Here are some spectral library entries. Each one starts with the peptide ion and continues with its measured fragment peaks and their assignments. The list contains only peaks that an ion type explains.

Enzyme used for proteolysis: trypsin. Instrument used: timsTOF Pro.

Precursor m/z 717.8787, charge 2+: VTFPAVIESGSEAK
268.1646 4 PAV internal
330.1818 4 b3-H2O+
445.2432 2 b4+
491.2442 6 y5+
498.2688 1 b5-H2O+
510.2873 1 PAVIE internal
516.2800 2 b5+
578.2733 9 y6+
597.3341 1 b6-H2O+
615.3450 2 b6+
659.8269 1 y13-NH3++
707.3184 20 y7+
820.4011 32 y8+
919.4692 15 y9+
990.5056 19 y10+
1087.5577 100 y11+
1234.6282 35 y12+
1335.6625 6 y13+
Confidence in the match: 0.99

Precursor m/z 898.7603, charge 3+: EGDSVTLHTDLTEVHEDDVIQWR
599.2855 1 y9++
684.3176 1 b7-H2O+
701.4080 1 y5+
820.4118 2 y13++
1197.5660 3 y9+
1296.6327 2 y10+
1634.7622 1 b15+
1763.8103 2 b16+
1855.8801 1 y15+
1992.9390 4 y16+
2106.0164 2 y17+
2207.0769 5 y18+
2393.1677 3 y20+
2565.2322 1 y22+
2694.2605 100 precursor+
Confidence in the match: 0.99

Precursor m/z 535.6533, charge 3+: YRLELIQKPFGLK
217.1333 4 b3++
302.1461 7 PFG internal
303.1400 7 b2-NH3+
320.1695 4 b2+
405.2608 3 a3+
415.2322 16 PFGL internal
433.2563 4 b3+
464.2843 21 y4+
529.9792 8 precursor-NH3+++
545.2701 5 b4-NH3+
561.3383 40 y5+
562.2948 98 b4+
647.3849 44 a5+
657.3702 3 b5-H2O+
672.4129 9 y6-NH3+
675.3792 100 b5+
689.4311 14 y6+
760.4662 64 a6+
788.4617 50 b6+
800.4659 15 y7-NH3+
817.4873 3 y7+
888.5229 12 a7+
916.5242 17 b7+
1044.6189 6 b8+
Confidence in the match: 0.99

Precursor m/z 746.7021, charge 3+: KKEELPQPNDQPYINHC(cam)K
307.1402 3 y2+
427.2477 4 b7++
515.2812 4 b4+
521.7385 6 y8-NH3++
558.2478 11 y4+
610.3541 5 b5-H2O+
628.3640 21 b5+
654.3275 7 b11++
671.3328 6 y5+
680.2995 3 PQPNDQ internal
693.3151 19 y11++
694.3517 2 b12-NH3++
702.8663 3 b12++
715.3021 3 PNDQPY internal
725.4189 9 b6+
796.8642 4 y13-H2O++
825.4780 2 a7+
834.3901 10 y6+
853.4711 30 b7+
914.4127 2 y7-NH3+
931.4443 51 y7+
1179.5999 7 b10+
1180.5990 8 b10+ iso1
1289.6317 10 b11-H2O+
1307.6553 5 b11+
1610.7257 21 y13+
2091.9690 5 b17+
2092.9900 8 y17-NH3+
2238.0906 100 precursor+
Confidence in the match: 0.99

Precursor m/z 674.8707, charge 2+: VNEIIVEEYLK
325.1539 13 b3-H2O+
343.1600 15 b3+
423.2580 5 y3+
439.2139 15 b4-NH3+
456.2396 11 b4+
552.2966 12 y4+
681.3444 7 y5+
780.4095 68 y6+
893.4993 100 y7+
1117.6064 5 y9-H2O+
Confidence in the match: 0.99